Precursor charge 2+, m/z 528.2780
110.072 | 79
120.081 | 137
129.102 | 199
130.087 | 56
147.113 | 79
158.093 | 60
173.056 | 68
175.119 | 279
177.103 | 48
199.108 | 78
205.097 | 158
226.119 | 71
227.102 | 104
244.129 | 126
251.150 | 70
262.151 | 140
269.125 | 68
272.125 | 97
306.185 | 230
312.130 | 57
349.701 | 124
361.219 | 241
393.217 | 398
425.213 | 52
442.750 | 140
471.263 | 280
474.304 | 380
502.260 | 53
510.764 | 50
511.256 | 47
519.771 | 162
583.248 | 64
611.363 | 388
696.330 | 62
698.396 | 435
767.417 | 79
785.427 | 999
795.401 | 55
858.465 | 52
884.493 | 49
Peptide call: NGVSSHLVSR [90%]
Mods: none
Monoisotopic mass: 1054.5520 Da
Error: -9.9 ppm
Bonds covered: 9 of 9
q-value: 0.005
Neutral mass: 1054.541 Da
Interpreted peaks:
110.072 | 79 <immonium H>
120.081 | 137 <?>
129.102 | 199 <?>
130.087 | 56 <?>
147.113 | 79 <?>
158.093 | 60 <y1-17>
173.056 | 68 <?>
175.119 | 279 <y1>
177.103 | 48 <?>
199.108 | 78 <?>
205.097 | 158 <?>
226.119 | 71 <int GVS-18>
227.102 | 104 <?>
244.129 | 126 <int GVS>
251.150 | 70 <int HL>
262.151 | 140 <y2>
269.125 | 68 <?>
272.125 | 97 <?>
306.185 | 230 <y5^2>
312.130 | 57 <int SSH>
349.701 | 124 <y6^2>
361.219 | 241 <y3>
393.217 | 398 <y7^2>
425.213 | 52 <int SSHL>
442.750 | 140 <y8^2>
471.263 | 280 <y9^2>
474.304 | 380 <y4>
502.260 | 53 <?>
510.764 | 50 <?>
511.256 | 47 <?>
519.771 | 162 <precursor-17^2>
583.248 | 64 <?>
611.363 | 388 <y5>
696.330 | 62 <?>
698.396 | 435 <y6>
767.417 | 79 <y7-18>
785.427 | 999 <y7>
795.401 | 55 <?>
858.465 | 52 <?>
884.493 | 49 <y8>

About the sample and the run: The sample under study is from Moorella thermoacetica ATCC 39073. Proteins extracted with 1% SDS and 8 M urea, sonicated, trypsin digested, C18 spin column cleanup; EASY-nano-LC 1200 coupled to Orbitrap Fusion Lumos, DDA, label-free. Protease: trypsin. Setup: Orbitrap Fusion Lumos, HCD.